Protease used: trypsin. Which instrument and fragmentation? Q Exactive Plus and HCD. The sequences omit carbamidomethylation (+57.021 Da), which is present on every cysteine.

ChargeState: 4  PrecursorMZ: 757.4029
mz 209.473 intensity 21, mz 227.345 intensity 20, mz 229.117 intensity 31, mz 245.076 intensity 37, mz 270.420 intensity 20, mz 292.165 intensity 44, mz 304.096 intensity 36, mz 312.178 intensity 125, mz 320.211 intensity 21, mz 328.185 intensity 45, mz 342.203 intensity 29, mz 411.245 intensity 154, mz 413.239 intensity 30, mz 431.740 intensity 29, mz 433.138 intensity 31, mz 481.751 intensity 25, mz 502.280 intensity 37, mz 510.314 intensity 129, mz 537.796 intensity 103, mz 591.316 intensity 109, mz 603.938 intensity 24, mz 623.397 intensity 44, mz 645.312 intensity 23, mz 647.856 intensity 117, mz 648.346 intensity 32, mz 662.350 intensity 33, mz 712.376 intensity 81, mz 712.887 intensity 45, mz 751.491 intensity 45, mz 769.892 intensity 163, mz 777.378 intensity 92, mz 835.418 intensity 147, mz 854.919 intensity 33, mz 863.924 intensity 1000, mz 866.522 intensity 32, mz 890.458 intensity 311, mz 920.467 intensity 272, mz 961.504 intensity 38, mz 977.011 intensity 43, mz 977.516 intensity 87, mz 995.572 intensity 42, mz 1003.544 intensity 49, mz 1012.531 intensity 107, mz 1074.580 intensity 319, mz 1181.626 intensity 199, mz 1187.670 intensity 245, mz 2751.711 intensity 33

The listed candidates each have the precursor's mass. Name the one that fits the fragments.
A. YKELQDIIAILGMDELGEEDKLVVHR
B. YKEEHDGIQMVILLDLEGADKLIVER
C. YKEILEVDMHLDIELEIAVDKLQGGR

Candidate A, YKELQDIIAILGMDELGEEDKLVVHR. A count of matched b and y ions gives 26 for A, 2 for B and 1 for C.

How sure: 0.99
Peak identities: 229.117 (int. DI), 245.076 (int. DE), 292.165 (b2), 304.096 (int. GMD), 312.178 (y2), 342.203 (int. DII), 411.245 (y3), 413.239 (int. DIIA), 433.138 (int. GMDE), 502.280 (b8(2+)), 510.314 (y4), 537.796 (b9(2+)), 591.316 (y10(2+)), 623.397 (y5), 647.856 (y11(2+)), 662.350 (b5), 712.376 (y12(2+)), 751.491 (y6), 769.892 (y13(2+)), 777.378 (b6), 835.418 (y14(2+)), 854.919 (y15-H2O(2+)), 863.924 (y15(2+)), 866.522 (y7), 890.458 (b7), 920.467 (y16(2+)), 977.011 (y17(2+)), 977.516 (y17(2+)+i), 995.572 (y8), 1003.544 (b8), 1012.531 (y18(2+)), 1074.580 (b9), 1181.626 (y10), 1187.670 (b10)